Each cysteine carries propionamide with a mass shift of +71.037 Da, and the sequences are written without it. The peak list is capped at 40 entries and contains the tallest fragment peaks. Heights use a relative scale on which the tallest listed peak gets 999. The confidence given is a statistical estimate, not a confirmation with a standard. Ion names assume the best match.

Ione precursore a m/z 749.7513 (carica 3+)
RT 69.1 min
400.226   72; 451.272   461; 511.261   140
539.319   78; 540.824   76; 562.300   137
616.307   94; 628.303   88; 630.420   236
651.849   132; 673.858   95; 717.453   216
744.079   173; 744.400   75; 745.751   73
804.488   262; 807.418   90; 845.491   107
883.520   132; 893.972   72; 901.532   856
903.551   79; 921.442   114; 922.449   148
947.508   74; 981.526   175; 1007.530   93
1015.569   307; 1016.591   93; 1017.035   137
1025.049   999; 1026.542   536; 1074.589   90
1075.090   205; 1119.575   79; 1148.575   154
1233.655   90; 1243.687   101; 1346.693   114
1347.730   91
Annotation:
b4: 400.226
y9++: 451.272
PHLVD internal: 562.300
y6: 630.420
b13++: 673.858
y7: 717.453
precursor-NH3+++: 744.079
y8: 804.488
y16++: 845.491
y9-H2O: 883.520
y9: 901.532
y19++: 981.526
y10: 1015.569
y20++: 1025.049
y21++: 1074.589
y21++ M+1: 1075.090
b11: 1119.575
y12: 1243.687
b13: 1346.693
Rank 1: VVSNSAPHLVDINPSSGLLVTK - 99%
Modified residues: none; Molecular formula: C99H167N27O32; Precursor error: +2.2 ppm; Share of listed intensity explained: 66%; From protein: Protocadherin-19 (PCDH19, Q8TAB3); Protein's organism: Homo sapiens; Observed mass: 2246.232 Da

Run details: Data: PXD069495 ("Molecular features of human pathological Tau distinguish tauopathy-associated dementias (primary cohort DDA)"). The specimen is from Homo sapiens. Sample conditions: material: cerebral cortex; clinical group: chronic traumatic encephalopathy; extract: sarkosyl-insoluble fraction. The digesting enzyme was trypsin. MS used: timsTOF Pro.